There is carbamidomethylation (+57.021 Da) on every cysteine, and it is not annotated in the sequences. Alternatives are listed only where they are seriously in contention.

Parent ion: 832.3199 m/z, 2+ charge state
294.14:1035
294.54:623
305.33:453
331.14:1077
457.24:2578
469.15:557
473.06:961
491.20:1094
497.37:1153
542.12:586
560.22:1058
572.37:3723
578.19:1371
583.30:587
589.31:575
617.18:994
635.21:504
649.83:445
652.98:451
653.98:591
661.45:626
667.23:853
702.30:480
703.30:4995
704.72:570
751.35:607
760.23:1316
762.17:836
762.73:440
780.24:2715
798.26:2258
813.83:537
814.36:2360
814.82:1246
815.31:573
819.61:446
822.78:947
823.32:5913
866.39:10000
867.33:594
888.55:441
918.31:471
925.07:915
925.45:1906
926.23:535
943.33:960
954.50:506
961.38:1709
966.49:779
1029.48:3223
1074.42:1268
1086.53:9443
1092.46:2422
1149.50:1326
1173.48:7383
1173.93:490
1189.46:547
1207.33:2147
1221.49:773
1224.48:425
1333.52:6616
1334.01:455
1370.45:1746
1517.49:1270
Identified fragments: y2 at 294.14; y3 at 457.24; y4 at 572.37; y5 at 703.30; y6 at 866.39; y7 at 1029.48; y8 at 1086.53; y9 at 1173.48; y10 at 1333.52; y10^2 at 667.23; y12^2 at 760.23; b4 at 331.14; b5 at 491.20; b6 at 578.19; b7 at 635.21; b8 at 798.26; b9 at 961.38; b10 at 1092.46; b11 at 1207.33; b12 at 1370.45; b13 at 1517.49; y12-H2O^2 at 751.35; b5-H2O at 473.06; b6-H2O at 560.22; b7-H2O at 617.18; b8-H2O at 780.24; b9-H2O at 943.33; b10-H2O at 1074.42; b11-H2O at 1189.46; parent-H2O^2 at 823.32; y6 isotope at 867.33
Matches: {"GSGECSGYYMDYFK": "confident"}
Elemental formula: C73H98N16O25S2
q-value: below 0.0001
Taxon: Prymnesium parvum

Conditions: Organism of origin: Prymnesium parvum. The sample: strain: 12B1; material: lyophilized cell pellet; extract: tryptic peptides (urea/SDS lysate). Cleavage enzyme: trypsin. Run on Orbitrap Fusion, fragmented with CID. Expect fragment mass errors of up to 0.5 m/z.